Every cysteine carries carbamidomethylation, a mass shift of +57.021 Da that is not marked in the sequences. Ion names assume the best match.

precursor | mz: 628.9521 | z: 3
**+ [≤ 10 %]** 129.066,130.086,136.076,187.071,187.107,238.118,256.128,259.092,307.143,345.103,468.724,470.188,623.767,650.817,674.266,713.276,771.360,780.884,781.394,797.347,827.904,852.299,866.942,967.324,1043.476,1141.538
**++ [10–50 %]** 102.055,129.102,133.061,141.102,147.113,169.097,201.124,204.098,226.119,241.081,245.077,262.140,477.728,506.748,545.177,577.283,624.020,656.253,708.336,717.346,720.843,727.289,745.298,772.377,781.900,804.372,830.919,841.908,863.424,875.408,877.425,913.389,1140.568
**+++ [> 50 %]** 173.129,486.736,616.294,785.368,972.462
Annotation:
147.113 → y(1)
262.140 → y(2)
616.294 → y(5)
717.346 → y(6)
804.372 → y(7)
875.408 → y(8)
972.462 → y(9)
486.736 → y(9)++
1140.568 → y(11)
201.124 → b(2)
674.266 → b(7)
745.298 → b(8)
913.389 → b(10)
129.102 → y(1)-H2O
130.086 → y(1)-NH3
477.728 → y(9)-H2O++
656.253 → b(7)-H2O
727.289 → b(8)-H2O
173.129 → a(2)
141.102 → int(AP-CO)
169.097 → int(AP)
226.119 → int(PQ)
238.118 → int(PAS-H2O)
245.077 → int(DE)
256.128 → int(PAS)
345.103 → int(N(+0.98)GGD)
470.188 → int(PQED)
102.055 → imm(E)
Candidate peptides: {"SLN(+0.98)GGDEAPAPASTPQEDK": 0.99}
Precursor mass error: -2.1 ppm | Matched intensity: 60% | Bond coverage: 10 of 18 | Organism: Homo sapiens | Precursor neutral mass: 1883.834 Da | Stretches of unproven order: S1-L2, N3-E7, P9-A10, P15-E17

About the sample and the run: This one is from Homo sapiens. Conditions of this sample: material: colorectal tissue, microdissected cells (FFPE); clinical group: adenoma. Proteins were subjected to digestion with trypsin. Fragmentation = HCD.